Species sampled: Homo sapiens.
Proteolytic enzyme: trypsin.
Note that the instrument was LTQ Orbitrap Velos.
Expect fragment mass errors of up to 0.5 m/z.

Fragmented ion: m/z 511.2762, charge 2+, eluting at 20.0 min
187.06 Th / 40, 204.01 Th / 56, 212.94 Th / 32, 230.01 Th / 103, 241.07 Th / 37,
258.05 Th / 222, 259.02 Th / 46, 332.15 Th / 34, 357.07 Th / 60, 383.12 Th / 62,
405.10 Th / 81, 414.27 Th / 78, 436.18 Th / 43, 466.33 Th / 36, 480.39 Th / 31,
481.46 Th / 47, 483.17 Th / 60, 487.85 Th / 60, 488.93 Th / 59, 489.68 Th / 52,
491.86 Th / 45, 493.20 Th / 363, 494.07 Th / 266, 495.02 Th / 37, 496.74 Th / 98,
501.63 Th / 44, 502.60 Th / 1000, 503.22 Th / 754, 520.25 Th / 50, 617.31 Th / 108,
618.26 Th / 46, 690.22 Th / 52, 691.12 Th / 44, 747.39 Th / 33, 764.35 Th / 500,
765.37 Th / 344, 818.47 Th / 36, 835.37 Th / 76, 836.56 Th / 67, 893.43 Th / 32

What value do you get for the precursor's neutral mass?
Taking the proton mass 1.00728 off the m/z and then multiplying by 2 gives 1020.538 Da.

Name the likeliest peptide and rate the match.
WAFDAVKGK, probability 0.99

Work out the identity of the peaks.
- y2, 204.01
- y3, 332.15
- y6, 617.31
- y7, 764.35
- y8, 835.37
- b2, 258.05
- b3, 405.10
- b4, 520.25
- b6, 690.22
- y2-NH3, 187.06
- y4-NH3, 414.27
- y7-NH3, 747.39
- b2-NH3, 241.07
- a2, 230.01
- precursor-H2O(2+), 502.60
- precursor-NH3(2+), 503.22
- y6 13C, 618.26

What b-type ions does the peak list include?
b2, b3, b4 and b6.

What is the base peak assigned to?
You are looking at precursor-H2O(2+) at m/z 502.60, which corresponds to the whole peptide after loss of water.

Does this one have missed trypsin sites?
The count is 1, after K7.